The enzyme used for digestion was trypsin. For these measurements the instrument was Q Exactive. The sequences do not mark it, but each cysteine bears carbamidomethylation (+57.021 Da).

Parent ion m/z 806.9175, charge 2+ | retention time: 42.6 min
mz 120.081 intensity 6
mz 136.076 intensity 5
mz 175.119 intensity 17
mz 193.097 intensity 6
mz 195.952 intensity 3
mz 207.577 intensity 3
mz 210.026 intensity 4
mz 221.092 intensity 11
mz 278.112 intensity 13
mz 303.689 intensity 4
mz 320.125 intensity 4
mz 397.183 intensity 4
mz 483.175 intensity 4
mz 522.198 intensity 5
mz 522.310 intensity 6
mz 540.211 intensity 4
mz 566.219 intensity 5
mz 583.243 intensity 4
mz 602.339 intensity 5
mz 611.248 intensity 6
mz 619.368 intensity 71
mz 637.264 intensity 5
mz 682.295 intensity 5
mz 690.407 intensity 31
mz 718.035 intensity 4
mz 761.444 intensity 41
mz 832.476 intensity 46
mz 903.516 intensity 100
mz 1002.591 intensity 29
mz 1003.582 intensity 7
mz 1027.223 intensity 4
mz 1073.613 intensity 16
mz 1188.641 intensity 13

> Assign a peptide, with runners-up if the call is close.
GYGFDAVAAAAPPLHR (very strong)

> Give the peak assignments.
y9 903.516
y5 619.368
y8 832.476
y7 761.444
y6 690.407
y10 1002.591
y1 175.119
y11 1073.613
b3 278.112
y12 1188.641
b2 221.092
imm. F 120.081
b6 611.248
a2 193.097
y4 522.310
imm. Y 136.076
y5-NH3 602.339
b5-H2O 522.198
internal GFD 320.125
b5 540.211

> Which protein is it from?
Uncharacterized protein (RAM_07185, A0A9R0U6T3), residues 88 to 103.

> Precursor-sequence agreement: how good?
+2.9 ppm, based on a calculated m/z of 806.9152.

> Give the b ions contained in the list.
b2, b3, b5 and b6.